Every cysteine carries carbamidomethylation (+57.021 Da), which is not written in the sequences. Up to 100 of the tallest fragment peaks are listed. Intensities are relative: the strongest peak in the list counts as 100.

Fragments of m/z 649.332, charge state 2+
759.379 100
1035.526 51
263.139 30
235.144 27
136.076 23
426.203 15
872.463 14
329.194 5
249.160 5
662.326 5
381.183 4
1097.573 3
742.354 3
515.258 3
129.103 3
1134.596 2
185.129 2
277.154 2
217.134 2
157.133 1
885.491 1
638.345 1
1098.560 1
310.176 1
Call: YVYLPFGEGPR (confidence 0.99)
Formula: C63H88N14O16 | Explained intensity: 94% | Backbone bonds with an ion: 7 of 10 | Stretches of unproven order: G7-E8, G9-R11
Annotation:
imm(Y)	136.076
a(2)	235.144
YL-CO internal	249.160
b(2)	263.139
YL internal	277.154
y(3)	329.194
b(3)	426.203
y(5)	515.258
y(6)	662.326
y(7)-NH3	742.354
y(7)	759.379
y(8)	872.463
y(9)	1035.526
y(10)	1134.596

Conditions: The study's record names Spodoptera frugiperda and Trichoplusia ni. Sample conditions: strain: High Five; material: cells; extract: tryptic peptides, high pH reversed-phase prefractionated; method: MaxQuant Andromeda peak list, HCD FTMS. The enzyme used for digestion was trypsin. The software merged each recognised isotope cluster into one peak at charge 1.